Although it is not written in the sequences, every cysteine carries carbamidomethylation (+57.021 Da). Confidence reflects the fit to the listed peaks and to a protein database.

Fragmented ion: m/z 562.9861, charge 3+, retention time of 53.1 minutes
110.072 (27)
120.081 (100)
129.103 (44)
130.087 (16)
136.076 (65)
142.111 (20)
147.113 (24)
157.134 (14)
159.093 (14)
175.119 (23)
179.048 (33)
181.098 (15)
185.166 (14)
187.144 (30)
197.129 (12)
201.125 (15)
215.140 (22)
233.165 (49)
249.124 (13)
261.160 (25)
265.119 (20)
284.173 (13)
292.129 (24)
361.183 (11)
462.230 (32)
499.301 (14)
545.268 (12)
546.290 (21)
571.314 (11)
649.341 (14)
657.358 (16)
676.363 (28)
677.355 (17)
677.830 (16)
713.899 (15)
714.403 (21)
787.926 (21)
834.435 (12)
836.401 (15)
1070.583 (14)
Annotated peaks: immonium H (110.072), immonium F (120.081), y1-H2O (129.103), y1-NH3 (130.087), y1 (147.113), a2 (233.165), b2 (261.160), y4 (499.301), y10^2 (571.314), y12^2 (657.358), y13^2 (713.899), y13^2 iso1 (714.403), y9 (1070.583)
Plausible peptides:
  IFLTAASEELISHKK - 0.90
Elemental formula: C77H127N19O23; Calculated mass: 1685.9352 Da; Intensity explained: 41%; Bond coverage: 6 of 14; Species: Danio rerio; Observed mass: 1685.936 Da

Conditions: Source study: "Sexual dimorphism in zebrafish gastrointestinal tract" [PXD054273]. The sample was prepared from Danio rerio. Recorded for this sample: material: gastrointestinal tract. Digestion protease: trypsin. MS instrument: Q Exactive HF | fragmentation: HCD.